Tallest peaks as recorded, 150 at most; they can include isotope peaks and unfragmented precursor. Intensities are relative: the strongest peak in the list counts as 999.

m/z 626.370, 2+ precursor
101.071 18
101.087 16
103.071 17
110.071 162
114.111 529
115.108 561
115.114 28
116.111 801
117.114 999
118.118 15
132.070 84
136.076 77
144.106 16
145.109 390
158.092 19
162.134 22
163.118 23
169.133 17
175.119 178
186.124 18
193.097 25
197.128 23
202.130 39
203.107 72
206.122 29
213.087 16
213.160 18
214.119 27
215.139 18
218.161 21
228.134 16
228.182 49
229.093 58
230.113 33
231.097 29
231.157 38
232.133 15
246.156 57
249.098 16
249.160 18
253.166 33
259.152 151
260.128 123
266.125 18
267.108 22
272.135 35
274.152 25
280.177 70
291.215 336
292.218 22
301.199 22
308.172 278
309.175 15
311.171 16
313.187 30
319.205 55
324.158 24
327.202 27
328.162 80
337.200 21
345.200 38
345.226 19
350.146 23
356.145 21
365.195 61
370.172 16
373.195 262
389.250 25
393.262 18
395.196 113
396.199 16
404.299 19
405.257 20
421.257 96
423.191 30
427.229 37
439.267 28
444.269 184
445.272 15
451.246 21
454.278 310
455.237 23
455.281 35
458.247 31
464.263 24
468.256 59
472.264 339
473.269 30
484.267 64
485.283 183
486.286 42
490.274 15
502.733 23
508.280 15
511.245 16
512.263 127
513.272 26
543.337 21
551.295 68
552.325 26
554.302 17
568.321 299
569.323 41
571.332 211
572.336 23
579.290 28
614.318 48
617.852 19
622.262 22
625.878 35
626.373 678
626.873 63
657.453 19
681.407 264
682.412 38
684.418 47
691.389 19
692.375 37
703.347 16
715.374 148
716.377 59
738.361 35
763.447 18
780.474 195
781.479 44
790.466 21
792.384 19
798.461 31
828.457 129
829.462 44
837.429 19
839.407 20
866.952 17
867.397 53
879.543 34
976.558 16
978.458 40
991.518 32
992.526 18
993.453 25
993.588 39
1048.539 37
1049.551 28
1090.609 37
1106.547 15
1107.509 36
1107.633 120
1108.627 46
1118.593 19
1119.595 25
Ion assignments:
291.22	y1 +K[iTRAQ4plex]
454.28	y2 +Y
568.32	y3 +N
681.41	y4 +I
780.47	y5 +V
879.54	y6 +V
993.59	y7 +N
259.15	b1 +[iTRAQ4plex]-N
373.20	b2 +N
472.26	b3 +V
571.33	b4 +V
684.42	b5 +I
798.46	b6 +N
551.30	y3-NH3
763.45	y5-NH3
976.56	y7-NH3
455.24	b3-NH3
554.30	b4-NH3
231.16	a1
345.20	a2
444.27	a3
543.34	a4
617.85	precursor-NH3++
626.37	precursor++
186.12	internal NV-CO
213.16	internal VI
214.12	internal NV
228.13	internal IN
313.19	internal NVV
327.20	internal VIN
136.08	Imm-Y
145.11	whole tag
114.11	reporter ion
115.11	reporter ion
115.11	reporter ion
116.11	reporter ion
117.11	reporter ion
118.12	reporter ion iso1
292.22	y1 iso1
445.27	a3 iso1
455.28	y2 iso1
473.27	b3 iso1
569.32	y3 iso1
572.34	b4 iso1
626.87	precursor++ iso1
682.41	y4 iso1
781.48	y5 iso1
Call: [iTRAQ4plex]-NNVVINYK[iTRAQ4plex] (very strong)
Formula: C51[13C]6H94N14[15N]2O15
Backbone bonds with an ion: 7 of 7
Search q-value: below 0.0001
Protein match: Pre-mRNA-processing-splicing factor 8 (Prpf8, Q99PV0)
Residues the ladder does not order: none

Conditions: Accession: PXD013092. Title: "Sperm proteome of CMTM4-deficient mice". Taxonomy: Mus musculus. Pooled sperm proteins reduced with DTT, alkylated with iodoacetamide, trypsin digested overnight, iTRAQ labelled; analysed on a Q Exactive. Recorded for this sample: material: sperm; itraq mix: Cmtm4 knockout and wild type. The protein sample was treated with trypsin for digestion. Note that the instrument was Q Exactive.